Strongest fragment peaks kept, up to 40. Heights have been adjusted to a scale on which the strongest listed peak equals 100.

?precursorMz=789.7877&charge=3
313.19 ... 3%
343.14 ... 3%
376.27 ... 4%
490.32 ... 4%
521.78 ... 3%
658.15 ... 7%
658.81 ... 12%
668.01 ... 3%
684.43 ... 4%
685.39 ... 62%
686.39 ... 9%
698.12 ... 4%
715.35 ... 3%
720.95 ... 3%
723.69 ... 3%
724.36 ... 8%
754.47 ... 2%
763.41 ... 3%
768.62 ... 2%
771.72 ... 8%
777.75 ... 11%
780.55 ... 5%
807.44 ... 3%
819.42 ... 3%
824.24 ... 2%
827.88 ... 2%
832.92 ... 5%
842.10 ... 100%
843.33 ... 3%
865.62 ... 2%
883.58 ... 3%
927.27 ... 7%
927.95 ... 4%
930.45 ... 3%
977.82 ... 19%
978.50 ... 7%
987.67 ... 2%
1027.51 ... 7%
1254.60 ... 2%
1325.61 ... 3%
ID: EIEGEEIEIVLAK[+229.1629]PPDK[+229.1629]
Estimated confidence: 0.30
Other candidates: other, 0.70
Neutral mass: 2366.341 Da
Fragment ions:
376.27  y1
685.39  y4
686.39  y4 iso1
842.10  b13²⁺
1254.60  b11
1325.61  b12

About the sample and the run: Origin (species): Homo sapiens. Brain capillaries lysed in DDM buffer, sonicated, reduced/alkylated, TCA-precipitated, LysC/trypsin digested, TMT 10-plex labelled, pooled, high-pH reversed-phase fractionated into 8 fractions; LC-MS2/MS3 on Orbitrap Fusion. The proteins were cleaved with trypsin. Peptides were fragmented with CID and the spectra were recorded on Orbitrap Fusion. Fragment m/z values are accurate only to about 0.5.